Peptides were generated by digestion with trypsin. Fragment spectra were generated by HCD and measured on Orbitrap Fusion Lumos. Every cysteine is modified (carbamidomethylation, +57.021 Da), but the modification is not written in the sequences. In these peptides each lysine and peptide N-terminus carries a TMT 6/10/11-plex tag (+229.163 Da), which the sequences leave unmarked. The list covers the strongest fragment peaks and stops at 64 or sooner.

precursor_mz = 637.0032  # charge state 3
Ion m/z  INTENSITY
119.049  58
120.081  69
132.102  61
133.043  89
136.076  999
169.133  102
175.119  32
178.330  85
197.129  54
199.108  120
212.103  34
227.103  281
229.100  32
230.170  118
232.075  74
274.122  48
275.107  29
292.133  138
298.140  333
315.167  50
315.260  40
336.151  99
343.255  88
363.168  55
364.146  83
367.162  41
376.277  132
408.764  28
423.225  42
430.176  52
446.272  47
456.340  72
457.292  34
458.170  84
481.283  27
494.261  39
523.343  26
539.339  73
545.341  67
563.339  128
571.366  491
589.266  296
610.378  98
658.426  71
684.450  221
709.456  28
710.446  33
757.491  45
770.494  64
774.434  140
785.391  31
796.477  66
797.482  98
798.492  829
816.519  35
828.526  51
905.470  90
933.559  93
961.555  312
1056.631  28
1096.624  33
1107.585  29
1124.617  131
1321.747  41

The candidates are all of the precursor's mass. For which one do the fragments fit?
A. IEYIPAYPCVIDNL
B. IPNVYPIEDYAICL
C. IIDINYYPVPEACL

Answer: C (IIDINYYPVPEACL).

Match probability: 99%
Peak identities:
  136.076 Y immonium
  798.492 b5
  571.366 b3
  298.140 int(PEA)
  961.555 b6
  589.266 y5
  227.103 int(PE)
  684.450 b4
  292.133 y2
  1124.617 b7
  199.108 int(PE-CO)
  230.170 cleaved tag
  169.133 int(PV-CO)
  933.559 a6
  133.043 C(cam) immonium
  343.255 b1
  458.170 int(PEAC)
  232.075 int(AC)
  456.340 b2
  770.494 a5
  132.102 y1
  363.168 y3
  197.129 int(PV)
  274.122 y2-H2O
  423.225 int(PVPE)
  315.260 a1
  494.261 int(PVPEA)
  1096.624 a7
  785.391 y7
  1107.585 b7-NH3